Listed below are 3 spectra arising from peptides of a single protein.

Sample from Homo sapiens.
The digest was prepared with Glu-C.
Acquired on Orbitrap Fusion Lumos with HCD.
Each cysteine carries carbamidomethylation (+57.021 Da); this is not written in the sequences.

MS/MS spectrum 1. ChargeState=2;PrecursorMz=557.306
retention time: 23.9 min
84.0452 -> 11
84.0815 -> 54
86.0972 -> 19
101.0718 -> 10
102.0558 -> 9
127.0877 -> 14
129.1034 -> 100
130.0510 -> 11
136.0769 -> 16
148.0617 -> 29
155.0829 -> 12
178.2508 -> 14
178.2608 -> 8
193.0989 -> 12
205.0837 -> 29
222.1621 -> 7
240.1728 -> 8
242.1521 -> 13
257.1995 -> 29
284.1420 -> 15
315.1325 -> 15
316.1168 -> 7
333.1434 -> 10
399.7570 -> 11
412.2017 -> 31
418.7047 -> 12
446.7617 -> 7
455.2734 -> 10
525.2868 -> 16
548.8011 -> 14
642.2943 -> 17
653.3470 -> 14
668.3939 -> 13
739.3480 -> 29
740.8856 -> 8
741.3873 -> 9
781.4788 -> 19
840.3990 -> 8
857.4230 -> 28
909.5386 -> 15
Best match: KKPWQLQGE (very high)
Ion assignments: 148.06 = y(1); 205.08 = y(2); 333.14 = y(3); 857.42 = y(7); 257.20 = b(2); 668.39 = b(5); 781.48 = b(6); 909.54 = b(7); 455.27 = b(7) 2+; 130.05 = y(1)-H2O; 315.13 = y(3)-H2O; 316.12 = y(3)-NH3; 840.40 = y(7)-NH3; 240.17 = b(2)-NH3; 446.76 = b(7)-NH3 2+; 548.80 = precursor-NH3 2+; 412.20 = int PWQ; 525.29 = int PWQL; 653.35 = int PWQLQ; 84.05 = Imm-E-H2O; 84.08 = Imm-K-NH3; 86.10 = Imm-L/I; 101.07 = Imm-Q; 102.06 = Imm-E

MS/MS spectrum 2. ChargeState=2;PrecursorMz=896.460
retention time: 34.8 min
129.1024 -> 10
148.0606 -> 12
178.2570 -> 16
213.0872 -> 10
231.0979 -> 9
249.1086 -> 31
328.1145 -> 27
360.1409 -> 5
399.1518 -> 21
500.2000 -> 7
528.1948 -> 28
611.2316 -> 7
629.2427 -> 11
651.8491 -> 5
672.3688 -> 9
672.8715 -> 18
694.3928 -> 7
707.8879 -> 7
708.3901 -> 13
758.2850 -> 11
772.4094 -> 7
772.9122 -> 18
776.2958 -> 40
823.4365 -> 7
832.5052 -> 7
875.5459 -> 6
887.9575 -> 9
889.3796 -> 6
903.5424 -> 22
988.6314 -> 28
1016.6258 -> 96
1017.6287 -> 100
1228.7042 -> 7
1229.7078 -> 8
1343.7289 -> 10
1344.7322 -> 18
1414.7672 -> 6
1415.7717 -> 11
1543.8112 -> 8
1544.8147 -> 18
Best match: SLKRVTFALPDDAETE (very high)
Ion assignments: 148.06 = y(1); 249.11 = y(2); 776.30 = y(7); 889.38 = y(8); 832.51 = b(7); 903.54 = b(8); 1016.63 = b(9); 1228.70 = b(11); 1343.73 = b(12); 672.37 = b(12) 2+; 1414.77 = b(13); 707.89 = b(13) 2+; 1543.81 = b(14); 772.41 = b(14) 2+; 231.10 = y(2)-H2O; 360.14 = y(3)-H2O; 758.29 = y(7)-H2O; 875.55 = a(8); 988.63 = a(9); 213.09 = int PD; 328.11 = int PDD; 399.15 = int PDDA; 528.19 = int PDDAE; 629.24 = int PDDAET; 1017.63 = b(9) M+1; 1229.71 = b(11) M+1

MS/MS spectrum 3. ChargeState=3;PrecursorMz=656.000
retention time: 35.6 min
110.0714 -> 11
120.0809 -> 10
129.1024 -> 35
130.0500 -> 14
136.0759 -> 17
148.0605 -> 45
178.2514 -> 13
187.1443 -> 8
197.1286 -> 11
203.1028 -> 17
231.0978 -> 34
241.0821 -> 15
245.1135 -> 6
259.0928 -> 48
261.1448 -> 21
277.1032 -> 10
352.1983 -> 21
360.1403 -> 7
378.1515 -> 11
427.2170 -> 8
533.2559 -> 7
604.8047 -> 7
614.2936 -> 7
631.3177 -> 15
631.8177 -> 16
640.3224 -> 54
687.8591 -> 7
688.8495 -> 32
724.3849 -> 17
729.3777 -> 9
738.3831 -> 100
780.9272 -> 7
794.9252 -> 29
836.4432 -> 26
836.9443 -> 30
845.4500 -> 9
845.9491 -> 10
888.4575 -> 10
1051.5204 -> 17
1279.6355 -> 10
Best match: TLHFDHAVRMAPVITEE (very high)
Ion assignments: 148.06 = y(1); 277.10 = y(2); 378.15 = y(3); 352.20 = b(3); 614.29 = b(5); 604.80 = b(10) 2+; 1279.64 = b(11); 640.32 = b(11) 2+; 688.85 = b(12) 2+; 738.38 = b(13) 2+; 794.93 = b(14) 2+; 845.45 = b(15) 2+; 130.05 = y(1)-H2O; 259.09 = y(2)-H2O; 360.14 = y(3)-H2O; 197.13 = b(2)-H2O; 631.32 = b(11)-H2O 2+; 729.38 = b(13)-H2O 2+; 836.44 = b(15)-H2O 2+; 187.14 = a(2); 203.10 = int TE-CO; 231.10 = int TE; 110.07 = Imm-H; 120.08 = Imm-F; 631.82 = b(11)-H2O 2+ M+1; 836.94 = b(15)-H2O 2+ M+1; 845.95 = b(15) 2+ M+1

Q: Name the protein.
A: U3 small nucleolar ribonucleoprotein protein MPP10 (MPHOSPH10, O00566).

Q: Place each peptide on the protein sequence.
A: SLKRVTFALPDDAETE (327-342), KKPWQLQGE (381-389), TLHFDHAVRMAPVITEE (404-420).

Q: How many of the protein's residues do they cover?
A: The peptides cover 42 of the 681 residues, i.e. 6%.